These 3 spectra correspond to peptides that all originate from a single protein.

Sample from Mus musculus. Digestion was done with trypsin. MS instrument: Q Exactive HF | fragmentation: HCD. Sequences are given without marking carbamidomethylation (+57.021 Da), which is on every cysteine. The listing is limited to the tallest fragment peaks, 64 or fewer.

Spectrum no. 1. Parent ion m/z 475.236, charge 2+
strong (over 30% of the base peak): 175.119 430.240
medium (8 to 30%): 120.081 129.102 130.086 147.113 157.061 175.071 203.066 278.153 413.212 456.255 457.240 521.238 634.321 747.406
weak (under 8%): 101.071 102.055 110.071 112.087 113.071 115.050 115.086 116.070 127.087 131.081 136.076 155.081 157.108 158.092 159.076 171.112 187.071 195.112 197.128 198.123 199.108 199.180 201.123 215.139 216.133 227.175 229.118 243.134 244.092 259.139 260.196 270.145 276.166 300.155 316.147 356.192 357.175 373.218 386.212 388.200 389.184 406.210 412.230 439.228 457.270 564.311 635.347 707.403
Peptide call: SDLIDQMK [99%]
Annotation: 147.113 -> y(1)+, 278.153 -> y(2)+, 406.210 -> y(3)+, 521.238 -> y(4)+, 634.321 -> y(5)+, 747.406 -> y(6)+, 203.066 -> b(2)+, 316.147 -> b(3)+, 129.102 -> y(1)-H2O+, 130.086 -> y(1)-NH3+, 388.200 -> y(3)-H2O+, 389.184 -> y(3)-NH3+, 175.071 -> a(2)+, 357.175 -> internal IDQ, 101.071 -> Q immonium

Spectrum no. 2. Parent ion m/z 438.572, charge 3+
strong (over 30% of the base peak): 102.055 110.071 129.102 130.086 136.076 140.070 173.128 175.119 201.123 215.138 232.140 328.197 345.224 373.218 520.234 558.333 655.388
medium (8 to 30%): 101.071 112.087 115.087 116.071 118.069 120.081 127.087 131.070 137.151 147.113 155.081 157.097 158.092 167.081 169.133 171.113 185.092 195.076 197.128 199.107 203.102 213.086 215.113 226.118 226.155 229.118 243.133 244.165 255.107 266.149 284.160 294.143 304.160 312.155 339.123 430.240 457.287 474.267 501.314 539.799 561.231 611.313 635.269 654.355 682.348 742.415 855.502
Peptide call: ETVELSPTGRPK [99%]
Annotation: 147.113 -> y(1)+, 244.165 -> y(2)+, 457.287 -> y(4)+, 558.333 -> y(5)+, 655.388 -> y(6)+, 328.197 -> y(6)++, 742.415 -> y(7)+, 855.502 -> y(8)+, 129.102 -> y(1)-H2O+, 130.086 -> y(1)-NH3+, 226.155 -> y(2)-H2O+, 213.086 -> b(2)-H2O+, 312.155 -> b(3)-H2O+, 102.055 -> a(1)+, 203.102 -> a(2)+, 112.087 -> R-NH3 immonium

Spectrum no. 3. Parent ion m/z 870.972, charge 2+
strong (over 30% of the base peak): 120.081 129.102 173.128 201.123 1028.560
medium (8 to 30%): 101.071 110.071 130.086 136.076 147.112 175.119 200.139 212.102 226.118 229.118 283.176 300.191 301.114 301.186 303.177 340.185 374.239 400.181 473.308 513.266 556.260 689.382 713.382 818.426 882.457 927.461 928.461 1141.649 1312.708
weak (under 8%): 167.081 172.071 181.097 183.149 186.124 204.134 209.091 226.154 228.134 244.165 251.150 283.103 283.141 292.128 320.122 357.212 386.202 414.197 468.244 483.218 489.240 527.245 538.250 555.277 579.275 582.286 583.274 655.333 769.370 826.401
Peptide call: TVVEGNIPIESEVNLK [99%]
Annotation: 147.112 -> y(1)+, 374.239 -> y(3)+, 473.308 -> y(4)+, 689.382 -> y(6)+, 818.426 -> y(7)+, 1028.560 -> y(9)+, 1141.649 -> y(10)+, 1312.708 -> y(12)+, 201.123 -> b(2)+, 300.191 -> b(3)+, 713.382 -> b(7)+, 129.102 -> y(1)-H2O+, 130.086 -> y(1)-NH3+, 357.212 -> y(3)-NH3+, 468.244 -> b(5)-H2O+, 582.286 -> b(6)-H2O+, 583.274 -> b(6)-NH3+, 173.128 -> a(2)+, 283.103 -> internal EGN-H2O, 301.114 -> internal EGN, 340.185 -> internal PIE, 400.181 -> internal VEGN, 414.197 -> internal EGNI, 556.260 -> internal PIESE, 655.333 -> internal PIESEV

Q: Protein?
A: Lymphocyte-specific helicase (Hells, Q60848).

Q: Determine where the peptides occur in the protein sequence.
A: ETVELSPTGRPK (481-492), TVVEGNIPIESEVNLK (527-542), SDLIDQMK (787-794).

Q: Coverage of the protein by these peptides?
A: Covered: 36 of 821 residues = 4%.